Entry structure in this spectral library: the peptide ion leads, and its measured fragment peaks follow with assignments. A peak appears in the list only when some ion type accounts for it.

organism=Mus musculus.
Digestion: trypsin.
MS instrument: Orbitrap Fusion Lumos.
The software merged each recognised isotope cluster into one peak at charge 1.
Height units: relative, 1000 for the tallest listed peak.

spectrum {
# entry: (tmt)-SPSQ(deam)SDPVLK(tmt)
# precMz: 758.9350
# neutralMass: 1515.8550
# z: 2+
mz	RA	Ion
230.170	382	tag ion
289.208	86	a(1)
317.203	273	b(1)
376.277	241	y(1)
386.261	22	a(2)
489.361	168	y(2)
516.195	71	internal PSQ(deam)SD
602.335	16	a(4)
612.318	17	b(4)-H2O
630.332	66	b(4)
685.483	1000	y(4)
717.365	26	b(5)
800.510	31	y(5)
832.391	854	b(6)
887.541	58	y(6)
1000.516	38	a(8)
1028.514	79	b(8)
1200.671	214	y(9)
}
Match probability: 95%

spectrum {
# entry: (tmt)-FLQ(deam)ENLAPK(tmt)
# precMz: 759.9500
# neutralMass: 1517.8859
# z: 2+
mz	RA	Ion
230.171	500	tag ion
349.245	102	a(1)
376.277	121	y(1)
377.240	241	b(1)
462.330	38	a(2)
473.330	718	y(2)
490.324	125	b(2)
544.367	158	y(3)
591.373	35	a(3)
619.367	185	b(3)
657.452	39	y(4)
720.416	45	a(4)
748.411	259	b(4)
750.948	18	precursor-H2O²⁺
771.496	53	y(5)
834.460	58	a(5)
862.454	440	b(5)
900.537	52	y(6)
947.544	122	a(6)
975.537	323	b(6)
1018.585	31	a(7)
1029.582	48	y(7)
1046.576	355	b(7)
1142.659	41	y(8)
1518.899	1000	precursor
}
Match probability: 99%

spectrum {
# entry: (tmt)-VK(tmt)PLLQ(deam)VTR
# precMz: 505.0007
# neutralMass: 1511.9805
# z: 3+
mz	RA	Ion
175.119	271	y(1)
230.171	462	tag ion
259.140	59	y(2)-NH3
276.170	26	y(2)
301.244	80	a(1)
329.240	86	b(1)
375.236	118	y(3)
448.821	139	b(4)²⁺
617.361	33	y(5)
658.504	107	a(2)
669.945	61	b(8)²⁺
686.499	193	b(2)
827.501	499	y(7)
1110.769	151	a(6)
1138.762	1000	b(6)
1184.760	358	y(8)
1237.833	246	b(7)
}
Match probability: 98%

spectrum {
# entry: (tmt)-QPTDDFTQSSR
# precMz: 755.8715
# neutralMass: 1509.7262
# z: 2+
mz	RA	Ion
120.081	55	immonium F
158.093	78	y(1)-NH3
175.119	104	y(1)
230.170	690	tag ion
245.124	24	y(2)-NH3
314.136	37	internal PTD
330.234	422	a(1)
349.183	44	y(3)
358.230	628	b(1)
429.162	68	internal PTDD
460.216	35	y(4)-NH3
477.245	36	y(4)
576.234	51	internal PTDDF
671.358	142	b(4)
725.359	547	y(6)
786.385	279	b(5)
822.377	26	y(7)-H2O
840.387	385	y(7)
905.462	52	a(6)
933.452	122	b(6)
938.388	30	y(8)-NH3
955.415	55	y(8)
1016.495	32	b(7)-H2O
1056.463	66	y(9)
1135.501	79	y(10)-H2O
1153.515	988	y(10)
1162.564	46	b(8)
1510.738	1000	precursor
}
Match probability: 99%